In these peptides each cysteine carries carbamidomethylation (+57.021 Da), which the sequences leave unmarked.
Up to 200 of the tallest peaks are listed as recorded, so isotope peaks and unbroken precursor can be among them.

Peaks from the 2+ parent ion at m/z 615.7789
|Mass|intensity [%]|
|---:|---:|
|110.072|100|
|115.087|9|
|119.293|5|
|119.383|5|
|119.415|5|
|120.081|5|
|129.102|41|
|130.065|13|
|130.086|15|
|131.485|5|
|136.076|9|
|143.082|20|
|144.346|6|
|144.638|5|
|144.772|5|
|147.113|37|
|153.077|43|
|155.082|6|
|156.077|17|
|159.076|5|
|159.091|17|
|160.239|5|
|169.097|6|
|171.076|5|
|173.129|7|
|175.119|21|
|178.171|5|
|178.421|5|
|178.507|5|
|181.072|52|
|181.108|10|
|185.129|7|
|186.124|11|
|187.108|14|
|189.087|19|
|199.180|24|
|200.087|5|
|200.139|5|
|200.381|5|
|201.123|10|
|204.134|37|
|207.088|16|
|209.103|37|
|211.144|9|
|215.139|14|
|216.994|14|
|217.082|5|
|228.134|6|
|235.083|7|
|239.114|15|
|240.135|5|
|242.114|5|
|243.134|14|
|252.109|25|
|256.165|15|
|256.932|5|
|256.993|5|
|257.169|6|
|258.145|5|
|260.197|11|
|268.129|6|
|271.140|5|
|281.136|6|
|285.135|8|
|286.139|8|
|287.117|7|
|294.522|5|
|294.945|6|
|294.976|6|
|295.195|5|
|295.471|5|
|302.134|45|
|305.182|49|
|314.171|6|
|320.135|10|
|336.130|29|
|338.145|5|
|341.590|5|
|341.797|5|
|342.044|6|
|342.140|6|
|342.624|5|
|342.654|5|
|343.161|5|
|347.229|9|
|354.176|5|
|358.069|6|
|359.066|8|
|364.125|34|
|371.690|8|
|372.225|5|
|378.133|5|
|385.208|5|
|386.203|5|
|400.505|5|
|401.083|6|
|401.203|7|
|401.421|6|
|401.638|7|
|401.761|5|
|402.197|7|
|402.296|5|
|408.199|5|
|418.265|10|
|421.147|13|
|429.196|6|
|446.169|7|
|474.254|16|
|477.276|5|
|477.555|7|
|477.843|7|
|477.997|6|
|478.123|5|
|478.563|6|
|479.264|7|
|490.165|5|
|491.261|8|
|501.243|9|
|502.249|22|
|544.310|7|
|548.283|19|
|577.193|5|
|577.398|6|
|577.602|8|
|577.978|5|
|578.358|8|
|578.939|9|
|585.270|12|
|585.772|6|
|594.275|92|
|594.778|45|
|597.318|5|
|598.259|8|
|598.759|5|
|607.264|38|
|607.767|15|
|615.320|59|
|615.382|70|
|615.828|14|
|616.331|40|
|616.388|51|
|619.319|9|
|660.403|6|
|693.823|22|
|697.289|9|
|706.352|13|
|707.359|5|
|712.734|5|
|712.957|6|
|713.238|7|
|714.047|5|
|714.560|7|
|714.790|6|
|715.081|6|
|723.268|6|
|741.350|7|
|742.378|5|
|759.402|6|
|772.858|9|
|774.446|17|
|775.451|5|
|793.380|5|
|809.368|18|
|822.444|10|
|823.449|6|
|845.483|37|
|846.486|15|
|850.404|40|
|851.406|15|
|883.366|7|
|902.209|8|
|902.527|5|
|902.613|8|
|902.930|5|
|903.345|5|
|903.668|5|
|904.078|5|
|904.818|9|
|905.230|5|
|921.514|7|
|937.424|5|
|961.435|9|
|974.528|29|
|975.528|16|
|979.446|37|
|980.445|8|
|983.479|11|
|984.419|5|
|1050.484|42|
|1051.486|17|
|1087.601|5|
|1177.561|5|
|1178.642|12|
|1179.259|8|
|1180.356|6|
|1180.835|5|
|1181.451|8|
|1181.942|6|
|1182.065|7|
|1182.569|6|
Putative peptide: [Carbamyl]-HAEGSSAGWTGK
Match probability: 90%
Modified residues: carbamylation on the N-terminus
Chemical formula: C51H75N17O19
Monoisotopic mass: 1229.5425 Da
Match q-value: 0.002
Protein: Glutamate dehydrogenase (gdhA, C6EVR5)
Residues: 209-220
Observed mass: 1229.543 Da
Order not shown by the fragments: none
Assignments: 147.113 = y1, 204.134 = y2, 305.182 = y3, 491.261 = y4, 548.283 = y5, 619.319 = y6, 706.352 = y7, 793.380 = y8, 850.404 = y9, 979.446 = y10, 1050.484 = y11, 181.072 = b1, 252.109 = b2, 342.140 = b7++, 129.102 = y1-H2O, 130.086 = y1-NH3, 186.124 = y2-H2O, 187.108 = y2-NH3, 961.435 = y10-H2O, 153.077 = a1, 607.264 = precursor-NH3++, 110.072 = immonium H, 159.091 = immonium W, 607.767 = precursor-NH3++ 13C, 707.359 = y7 13C, 851.406 = y9 13C, 980.445 = y10 13C, 1051.486 = y11 13C

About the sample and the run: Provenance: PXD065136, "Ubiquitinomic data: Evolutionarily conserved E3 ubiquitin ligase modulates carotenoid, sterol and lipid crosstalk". Species: Phaffia rhodozyma. Conditions of this sample: strain: CBS 6938; material: cells; time: 12 h culture; extract: K-ε-GG ubiquitin remnant peptide enrichment. Protease for the digest: trypsin. MS2 spectra: HCD, acquired on Q Exactive HF-X.